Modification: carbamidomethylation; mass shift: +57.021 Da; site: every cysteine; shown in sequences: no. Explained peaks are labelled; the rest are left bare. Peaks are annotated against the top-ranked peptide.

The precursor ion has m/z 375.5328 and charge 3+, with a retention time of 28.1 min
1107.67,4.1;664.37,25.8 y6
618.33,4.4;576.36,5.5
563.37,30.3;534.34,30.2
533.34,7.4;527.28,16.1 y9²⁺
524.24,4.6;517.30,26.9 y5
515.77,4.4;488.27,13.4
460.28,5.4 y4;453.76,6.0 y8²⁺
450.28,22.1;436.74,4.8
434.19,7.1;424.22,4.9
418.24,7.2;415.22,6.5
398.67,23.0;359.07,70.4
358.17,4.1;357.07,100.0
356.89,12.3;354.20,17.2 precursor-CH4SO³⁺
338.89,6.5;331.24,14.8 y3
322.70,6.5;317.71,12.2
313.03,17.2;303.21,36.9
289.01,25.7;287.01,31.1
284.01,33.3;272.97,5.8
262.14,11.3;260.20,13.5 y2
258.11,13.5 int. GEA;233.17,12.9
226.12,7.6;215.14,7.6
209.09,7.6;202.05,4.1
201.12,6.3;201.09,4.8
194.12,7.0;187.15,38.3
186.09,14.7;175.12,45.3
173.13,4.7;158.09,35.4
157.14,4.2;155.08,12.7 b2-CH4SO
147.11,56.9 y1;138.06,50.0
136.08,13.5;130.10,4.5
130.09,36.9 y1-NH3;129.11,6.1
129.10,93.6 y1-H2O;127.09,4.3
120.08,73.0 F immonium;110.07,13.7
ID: AM[+15.9949]NKFGEALK (high, 99%)
PTMs: oxidation on M2 | Monoisotopic mass: 1123.5696 Da | Share of listed intensity explained: 33% | Backbone bonds with an ion: 8 of 9 | Source protein: N-alpha-acetyltransferase 15, NatA auxiliary subunit (NAA15, Q9BXJ9) | Protein's organism: Homo sapiens | Residues the ladder does not order: N3-K4

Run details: The sample is from Homo sapiens. The enzyme used for digestion was trypsin. The technique used to fragment the peptides was HCD.